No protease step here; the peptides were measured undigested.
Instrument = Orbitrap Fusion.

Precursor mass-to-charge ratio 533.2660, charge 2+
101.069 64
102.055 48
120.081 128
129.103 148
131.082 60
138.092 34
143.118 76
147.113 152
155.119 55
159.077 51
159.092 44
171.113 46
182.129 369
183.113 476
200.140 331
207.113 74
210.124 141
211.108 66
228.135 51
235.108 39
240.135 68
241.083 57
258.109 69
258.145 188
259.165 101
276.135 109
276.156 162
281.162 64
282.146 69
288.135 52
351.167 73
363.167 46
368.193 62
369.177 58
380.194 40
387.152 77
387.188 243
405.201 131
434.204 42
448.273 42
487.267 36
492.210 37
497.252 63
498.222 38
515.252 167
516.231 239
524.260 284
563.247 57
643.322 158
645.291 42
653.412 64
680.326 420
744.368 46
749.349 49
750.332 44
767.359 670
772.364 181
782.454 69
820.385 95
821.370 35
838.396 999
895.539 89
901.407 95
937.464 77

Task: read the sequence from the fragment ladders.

Charge 2+ and m/z 533.2660 put the neutral mass of the precursor at 1064.517 Da.

y ions, from the C-terminus, starting at water plus a proton (19.018):
y1 147.113: +128.095 = K
y2 276.156: +129.043 = E
y3 405.201: +129.045 = E
y5 680.326: +275.125 = a gap that fits F + Q, or K + M(+15.99) (order open)
y6 767.359: +87.033 = S
y7 838.396: +71.037 = A
y8 937.464: +99.068 = V
Last y ion to MH+: 128.06 = Q

So far the sequence reads QVAS<275.125>EEK, with masses in place of the unread parts.

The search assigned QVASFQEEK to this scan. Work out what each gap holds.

275.125: FQ, 275.127 by calculation
Calculated mass 1064.514 Da; observed 1064.517 Da.

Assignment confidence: almost certain, 99%
Assigned peaks: 102.06 (E immonium), 120.08 (F immonium), 129.10 (y_1-H2O+), 131.08 (internal AS-CO), 143.12 (internal VA-CO), 147.11 (y_1+), 159.08 (internal AS), 171.11 (internal VA), 200.14 (a_2+), 207.11 (internal SF-CO), 210.12 (b_2-H2O+), 211.11 (b_2-NH3+), 228.14 (b_2+), 235.11 (internal SF), 258.11 (internal QE), 258.15 (y_2-H2O+), 276.14 (internal FQ), 276.16 (y_2+), 281.16 (b_3-H2O+), 282.15 (b_3-NH3+), 363.17 (internal SFQ), 368.19 (b_4-H2O+), 369.18 (b_4-NH3+), 387.15 (internal QEE), 387.19 (y_3-H2O+), 405.20 (y_3+), 434.20 (internal ASFQ), 492.21 (internal SFQE), 516.23 (y_4-NH3+), 524.26 (p-H2O++), 643.32 (b_6-H2O+), 680.33 (y_5+), 749.35 (y_6-H2O+), 750.33 (y_6-NH3+), 767.36 (y_6+), 772.36 (b_7-H2O+), 820.39 (y_7-H2O+), 821.37 (y_7-NH3+), 838.40 (y_7+), 901.41 (b_8-H2O+), 937.46 (y_8+)